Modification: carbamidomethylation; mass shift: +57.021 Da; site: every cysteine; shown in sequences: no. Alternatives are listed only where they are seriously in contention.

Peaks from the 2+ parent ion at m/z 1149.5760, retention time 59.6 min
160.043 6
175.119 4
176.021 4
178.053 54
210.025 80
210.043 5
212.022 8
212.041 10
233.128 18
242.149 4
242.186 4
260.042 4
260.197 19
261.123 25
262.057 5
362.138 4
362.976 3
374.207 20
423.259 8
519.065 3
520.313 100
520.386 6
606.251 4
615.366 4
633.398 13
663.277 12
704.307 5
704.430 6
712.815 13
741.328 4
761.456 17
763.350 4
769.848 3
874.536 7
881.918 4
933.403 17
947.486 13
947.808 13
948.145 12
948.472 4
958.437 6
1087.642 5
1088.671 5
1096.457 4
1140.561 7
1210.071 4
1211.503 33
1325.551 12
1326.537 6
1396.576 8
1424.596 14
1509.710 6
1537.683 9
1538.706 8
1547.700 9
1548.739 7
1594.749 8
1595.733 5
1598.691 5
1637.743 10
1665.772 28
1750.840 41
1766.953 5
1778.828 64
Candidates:
  MTEVNRSDYDNVIGALPYLK 0.99
PTMs: none
Precursor error: +0.5 ppm
Matched intensity: 60%
Bond coverage: 12 of 19
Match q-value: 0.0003
Protein match: Large ribosomal subunit protein bL35c (RPL35, Q8VZ55)
Protein positions: 120-139
Organism: Arabidopsis thaliana
Measured neutral mass: 2297.137 Da
Peak identities: {"y2 +LK": 260.20, "y3 +Y": 423.26, "y4 +P": 520.31, "y5 +L": 633.40, "y6 +A": 704.43, "y7 +G": 761.46, "y8 +I": 874.54, "y10 +NV": 1087.64, "b3 +MTE": 362.14, "b8": 933.40, "b9 +Y": 1096.46, "b10 +D": 1211.50, "b10(2+)": 606.25, "b11 +N": 1325.55, "b11(2+)": 663.28, "b12 +V": 1424.60, "b12(2+)": 712.82, "b13 +I": 1537.68, "b15 +GA": 1665.77, "b16 +L": 1778.83, "y2-H2O": 242.19, "b12-NH3(2+)": 704.31, "a16": 1750.84, "parent-H2O(2+)": 1140.56, "int. PY-CO": 233.13, "int. IGA": 242.15, "int. PY": 261.12, "int. LPY": 374.21}

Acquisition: Organism(s): Arabidopsis thaliana. Sample details: strain: Col-0; material: seedlings; time: 2 weeks old. Cleavage enzyme: trypsin. For these measurements the instrument was Q Exactive and fragmentation was done by HCD.